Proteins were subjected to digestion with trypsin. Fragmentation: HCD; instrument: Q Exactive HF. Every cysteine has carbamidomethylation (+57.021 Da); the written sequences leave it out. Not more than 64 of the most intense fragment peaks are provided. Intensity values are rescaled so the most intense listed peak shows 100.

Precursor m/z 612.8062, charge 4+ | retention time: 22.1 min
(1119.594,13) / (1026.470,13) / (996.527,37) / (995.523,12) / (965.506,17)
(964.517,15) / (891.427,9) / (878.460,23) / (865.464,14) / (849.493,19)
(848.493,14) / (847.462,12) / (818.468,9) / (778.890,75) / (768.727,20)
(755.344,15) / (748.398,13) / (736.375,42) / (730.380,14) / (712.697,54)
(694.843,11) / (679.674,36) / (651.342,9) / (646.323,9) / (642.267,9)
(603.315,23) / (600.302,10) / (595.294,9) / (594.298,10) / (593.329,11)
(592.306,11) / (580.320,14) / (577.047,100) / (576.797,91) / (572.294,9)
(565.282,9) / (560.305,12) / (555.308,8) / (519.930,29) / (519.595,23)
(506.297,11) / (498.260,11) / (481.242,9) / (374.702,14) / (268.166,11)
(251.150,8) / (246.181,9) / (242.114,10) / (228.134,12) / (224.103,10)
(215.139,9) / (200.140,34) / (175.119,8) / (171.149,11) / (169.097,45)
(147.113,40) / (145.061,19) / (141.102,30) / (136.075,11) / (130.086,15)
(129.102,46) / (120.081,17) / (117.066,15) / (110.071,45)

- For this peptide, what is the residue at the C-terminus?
  The residue is lysine (K).

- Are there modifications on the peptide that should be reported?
  The answer is no.

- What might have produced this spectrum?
  GSPAVTELHPAASTGGHGEVSPYVK
ID confidence: high, 99%

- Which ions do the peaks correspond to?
  y(1) 147.113, y(2) 246.181, y(4) 506.297, y(5) 593.329, y(8) 878.460, y(11)^2 565.282, y(14)^2 694.843, y(16)^2 778.890, y(16)^3 519.595, y(20)^3 679.674, y(21)^3 712.697, y(22)^3 736.375, y(23)^3 768.727, y(23)^4 576.797, b(2) 145.061, b(3) 242.114, y(1)-H2O 129.102, y(1)-NH3 130.086, b(3)-H2O 224.103, a(2) 117.066, int PAV 268.166, int TELH 481.242, H immonium 110.071, Y immonium 136.075, y(16)^3 iso1 519.930, y(23)^4 iso1 577.047